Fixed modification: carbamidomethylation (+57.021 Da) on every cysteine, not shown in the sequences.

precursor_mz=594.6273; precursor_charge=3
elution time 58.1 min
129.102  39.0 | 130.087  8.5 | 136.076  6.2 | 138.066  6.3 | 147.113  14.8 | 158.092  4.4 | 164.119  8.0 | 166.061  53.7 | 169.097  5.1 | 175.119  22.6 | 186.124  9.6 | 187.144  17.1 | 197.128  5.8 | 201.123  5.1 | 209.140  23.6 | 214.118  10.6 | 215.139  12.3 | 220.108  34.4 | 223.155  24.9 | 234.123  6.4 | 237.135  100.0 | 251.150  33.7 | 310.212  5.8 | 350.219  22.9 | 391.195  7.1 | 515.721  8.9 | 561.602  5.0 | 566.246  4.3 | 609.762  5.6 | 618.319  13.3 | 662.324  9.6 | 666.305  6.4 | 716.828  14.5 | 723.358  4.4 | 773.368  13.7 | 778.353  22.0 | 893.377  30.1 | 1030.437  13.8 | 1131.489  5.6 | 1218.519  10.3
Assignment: VHITLSTHDCGGLSER (confident, 99%)
Modified residues: only the fixed ones
Calculated mass: 1780.8526 Da
Precursor mass error: +4.2 ppm
Share of listed intensity explained: 66%
Bond coverage: 12 of 15
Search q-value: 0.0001
From protein: Pterin-4-alpha-carbinolamine dehydratase (PCBD1, A0A674HNQ5)
Location: 149-164
Peak labels: 175.12: y1+ | 391.20: y3+ | 618.32: y6+ | 778.35: y7+ | 893.38: y8+ | 1030.44: y9+ | 515.72: y9++ | 1131.49: y10+ | 566.25: y10++ | 1218.52: y11+ | 609.76: y11++ | 666.31: y12++ | 716.83: y13++ | 773.37: y14++ | 561.60: y15+++ | 237.14: b2+ | 350.22: b3+ | 158.09: y1-NH3+ | 209.14: a2+ | 187.14: int(IT-CO) | 197.13: int(IT-H2O) | 201.12: int(LS) | 215.14: int(IT) | 223.16: int(HI-CO) | 251.15: int(HI)

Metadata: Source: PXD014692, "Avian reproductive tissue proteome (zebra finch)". Organism of origin: Taeniopygia guttata. Sample details: run type: fraction series; extract: RIPA buffer protein extract, SDS-PAGE in-gel tryptic digest. Digestion enzyme: trypsin. Fragmentation was carried out by HCD, with Q Exactive as the instrument.